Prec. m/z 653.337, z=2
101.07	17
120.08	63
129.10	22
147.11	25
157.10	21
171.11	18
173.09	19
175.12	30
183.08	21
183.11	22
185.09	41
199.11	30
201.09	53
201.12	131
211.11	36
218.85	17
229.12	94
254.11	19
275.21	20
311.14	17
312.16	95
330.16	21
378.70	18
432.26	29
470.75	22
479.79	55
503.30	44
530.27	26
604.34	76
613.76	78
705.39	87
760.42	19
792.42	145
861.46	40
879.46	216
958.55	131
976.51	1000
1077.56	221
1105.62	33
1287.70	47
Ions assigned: y1+ = 175.12; y4+ = 432.26; y5+ = 503.30; y6+ = 604.34; y7+ = 705.39; y8+ = 792.42; y9+ = 879.46; y10+ = 976.51; y11+ = 1077.56; b2+ = 229.12; b3+ = 330.16; y11-H2O++ = 530.27; b2-H2O+ = 211.11; b3-H2O+ = 312.16; a2+ = 201.12; internal PS-CO = 157.10; internal VA = 171.11; internal TA = 173.09; internal PS = 185.09; internal TP = 199.11
Matches:
* EVTPSSTTASVAR [0.99]
PTMs: none
Elemental formula: C53H92N16O22
Monoisotopic mass: 1304.6572 Da
Taxon: Homo sapiens
Observed mass: 1304.659 Da

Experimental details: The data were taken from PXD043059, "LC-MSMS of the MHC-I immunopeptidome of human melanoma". The sample was obtained from Homo sapiens. Enzyme field: none; sample not digested. For these measurements the instrument was orbitrap.